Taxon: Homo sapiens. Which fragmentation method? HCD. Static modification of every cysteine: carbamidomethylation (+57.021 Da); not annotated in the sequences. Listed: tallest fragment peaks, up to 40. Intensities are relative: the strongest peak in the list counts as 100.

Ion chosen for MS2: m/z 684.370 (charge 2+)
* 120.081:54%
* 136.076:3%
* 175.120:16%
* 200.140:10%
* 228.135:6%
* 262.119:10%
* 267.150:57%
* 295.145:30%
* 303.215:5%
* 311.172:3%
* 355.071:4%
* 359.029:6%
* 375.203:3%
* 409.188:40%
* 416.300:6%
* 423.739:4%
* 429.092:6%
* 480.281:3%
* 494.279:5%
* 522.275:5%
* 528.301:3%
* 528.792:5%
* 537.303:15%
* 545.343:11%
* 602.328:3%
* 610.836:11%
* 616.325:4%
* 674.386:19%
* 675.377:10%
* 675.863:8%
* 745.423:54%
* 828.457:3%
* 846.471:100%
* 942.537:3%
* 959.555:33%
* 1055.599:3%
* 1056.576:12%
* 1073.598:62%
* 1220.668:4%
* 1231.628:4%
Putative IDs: {"FFNLTAEEIKR": "very high, 99%"}
Molecular formula: C63H98N16O18 | Monoisotopic mass: 1366.7245 Da | Matched intensity: 93% | Bond coverage: 10 of 10 | Species: Homo sapiens
Peaks accounted for:
* 120.081 = immonium F
* 175.120 = y1
* 200.140 = int NL-CO
* 228.135 = int NL
* 262.119 = int FN
* 267.150 = a2
* 295.145 = b2
* 303.215 = y2
* 375.203 = int FNL
* 409.188 = b3
* 416.300 = y3
* 423.739 = y7²⁺
* 480.281 = y8²⁺
* 494.279 = a4
* 522.275 = b4
* 528.301 = y9-H2O²⁺
* 528.792 = y9-NH3²⁺
* 537.303 = y9²⁺
* 545.343 = y4
* 602.328 = y10-NH3²⁺
* 610.836 = y10²⁺
* 674.386 = y5
* 675.863 = precursor-NH3²⁺
* 745.423 = y6
* 828.457 = y7-H2O
* 846.471 = y7
* 942.537 = y8-NH3
* 959.555 = y8
* 1056.576 = y9-NH3
* 1073.598 = y9
* 1220.668 = y10